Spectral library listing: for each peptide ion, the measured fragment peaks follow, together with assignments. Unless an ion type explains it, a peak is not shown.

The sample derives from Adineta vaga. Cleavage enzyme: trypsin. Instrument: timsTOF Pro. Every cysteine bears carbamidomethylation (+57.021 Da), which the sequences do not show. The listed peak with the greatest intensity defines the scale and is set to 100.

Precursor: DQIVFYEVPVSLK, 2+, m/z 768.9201
244.093 63 "b2"; 347.223 9 "y3"; 357.178 66 "b3"; 456.249 10 "b4"; 539.250 17 "int. VFYE"
543.350 93 "y5"; 603.312 13 "b5"; 642.419 27 "y6"; 771.458 66 "y7"; 895.423 6 "b7"
934.524 87 "y8"; 1081.596 100 "y9"; 1180.657 71 "y10"
Confidence in the match: 0.99

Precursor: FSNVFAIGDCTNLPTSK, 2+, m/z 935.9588
331.141 12 "b3-H2O"; 349.151 21 "b3"; 420.224 26 "a4"; 432.247 65 "y4"; 448.220 38 "b4"
567.296 16 "a5"; 595.290 27 "b5"; 638.332 10 "a6"; 659.370 6 "y6"; 666.326 47 "b6"
751.417 11 "a7"; 762.386 18 "b7-NH3"; 779.408 34 "b7"; 836.431 10 "b8"; 920.446 9 "y8"
1035.478 16 "y9"; 1092.498 100 "y10"; 1205.585 41 "y11"; 1276.620 30 "y12"; 1423.690 9 "y13"
1439.662 6 "b13"
Confidence in the match: 0.99

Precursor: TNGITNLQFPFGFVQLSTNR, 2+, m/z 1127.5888
477.244 7 "y4"; 487.251 1 "b5"; 503.264 1 "int. NLQF"; 583.285 1 "b6-H2O"; 584.265 2 "b6-NH3"
590.328 5 "y5"; 601.294 2 "b6"; 686.387 2 "a7"; 714.376 8 "b7"; 718.386 7 "y6"
817.454 5 "y7"; 842.439 8 "b8"; 961.509 3 "a9"; 989.505 10 "b9"; 1265.664 14 "y11"
1412.734 3 "y12"; 1540.793 4 "y13"; 1868.975 3 "y16"; 2039.093 3 "y18"; 2254.155 100 "parent"
Confidence in the match: 0.99